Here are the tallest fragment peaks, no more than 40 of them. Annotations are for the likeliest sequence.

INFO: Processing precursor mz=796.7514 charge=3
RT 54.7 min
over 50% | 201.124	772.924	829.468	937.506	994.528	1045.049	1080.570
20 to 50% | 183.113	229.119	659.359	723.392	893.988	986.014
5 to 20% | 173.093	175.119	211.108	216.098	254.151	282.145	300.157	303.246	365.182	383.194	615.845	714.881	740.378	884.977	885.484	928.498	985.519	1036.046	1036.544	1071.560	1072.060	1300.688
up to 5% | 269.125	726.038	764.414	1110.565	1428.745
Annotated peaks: 175.119: y_1 | 615.845: y_10 2+ | 659.359: y_11 2+ | 723.392: y_12 2+ | 772.924: y_13 2+ | 829.468: y_14 2+ | 893.988: y_15 2+ | 937.506: y_16 2+ | 994.528: y_17 2+ | 1045.049: y_18 2+ | 1080.570: y_19 2+ | 229.119: b_2 | 300.157: b_3 | 885.484: y_7-NH3 | 1300.688: y_11-NH3 | 1428.745: y_12-NH3 | 714.881: y_12-NH3 2+ | 764.414: y_13-NH3 2+ | 884.977: y_15-H2O 2+ | 928.498: y_16-H2O 2+ | 985.519: y_17-H2O 2+ | 986.014: y_17-NH3 2+ | 1036.046: y_18-H2O 2+ | 1036.544: y_18-NH3 2+ | 1071.560: y_19-H2O 2+ | 1072.060: y_19-NH3 2+ | 211.108: b_2-H2O | 282.145: b_3-H2O | 383.194: b_4-H2O | 201.124: a_2 | 173.093: internal AT | 216.098: internal TN
Peptide: EVATNSELVQSGK[Propionyl]SEISELRR, highly likely, 85%; another sequence or form, less likely, 15%
Modified residues: propionylation on K13
Formula: C99H170N30O38
Calculated monoisotopic mass: 2387.2292 Da
Error: +1.3 ppm
Intensity explained: 92%
Cleavages seen: 11 of 20
Neutral mass: 2387.232 Da
Residues whose order the peaks leave open: E1-V2, G12-R20

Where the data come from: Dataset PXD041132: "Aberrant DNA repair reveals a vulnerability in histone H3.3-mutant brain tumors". The origin of the sample is Homo sapiens. Digestion protease: trypsin. Note that the data were acquired on Q Exactive HF with HCD fragmentation.